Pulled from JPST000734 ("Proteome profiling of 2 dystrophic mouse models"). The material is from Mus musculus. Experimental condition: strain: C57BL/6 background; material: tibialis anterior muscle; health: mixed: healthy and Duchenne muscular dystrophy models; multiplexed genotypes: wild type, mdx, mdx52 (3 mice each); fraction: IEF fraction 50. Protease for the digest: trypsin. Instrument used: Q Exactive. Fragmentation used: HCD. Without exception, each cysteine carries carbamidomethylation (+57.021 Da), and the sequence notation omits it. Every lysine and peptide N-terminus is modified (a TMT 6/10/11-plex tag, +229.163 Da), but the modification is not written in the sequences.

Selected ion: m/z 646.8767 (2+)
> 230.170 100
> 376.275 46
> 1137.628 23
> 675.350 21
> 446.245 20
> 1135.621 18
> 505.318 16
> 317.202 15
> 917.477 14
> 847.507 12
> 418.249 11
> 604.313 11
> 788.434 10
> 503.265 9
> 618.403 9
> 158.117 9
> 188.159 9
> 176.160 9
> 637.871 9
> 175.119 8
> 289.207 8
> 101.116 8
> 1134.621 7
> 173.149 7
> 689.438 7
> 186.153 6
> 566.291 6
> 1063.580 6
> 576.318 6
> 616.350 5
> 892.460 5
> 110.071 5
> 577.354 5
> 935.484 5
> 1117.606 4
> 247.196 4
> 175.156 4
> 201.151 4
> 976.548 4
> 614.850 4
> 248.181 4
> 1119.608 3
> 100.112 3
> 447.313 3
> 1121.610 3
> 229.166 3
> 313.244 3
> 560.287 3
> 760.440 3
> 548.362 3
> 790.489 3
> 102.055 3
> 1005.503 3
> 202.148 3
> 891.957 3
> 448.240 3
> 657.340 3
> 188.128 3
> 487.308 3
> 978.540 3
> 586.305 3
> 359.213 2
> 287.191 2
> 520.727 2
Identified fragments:
m/z 230.17: whole tag
m/z 376.28: y1
m/z 675.35: b5
m/z 446.25: b2
m/z 505.32: y2
m/z 317.20: b1
m/z 917.48: b7
m/z 847.51: y6
m/z 418.25: a2
m/z 604.31: b4
m/z 788.43: b6
m/z 503.27: b3
m/z 618.40: y3
m/z 637.87: parent-H2O++
m/z 289.21: a1
m/z 689.44: y4
m/z 576.32: a4
m/z 976.55: y7
m/z 760.44: a6
m/z 790.49: y5
m/z 102.06: imm(E)
m/z 657.34: b5-H2O
m/z 487.31: y2-H2O
m/z 586.31: b4-H2O
Likeliest peptide: SQ[+0.9840]GTALEK (high, 99%)
PTMs: deamidation on Q2; Elemental formula: C50[13C]8H99N11[15N]2O19; Theoretical neutral mass: 1291.7389 Da; Precursor error: -0.1 ppm; Share of listed intensity explained: 62%; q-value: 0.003; Protein: Malate dehydrogenase, cytoplasmic (Mdh1, P14152); Location: 111-118; Protein's organism: Mus musculus; Observed mass: 1291.739 Da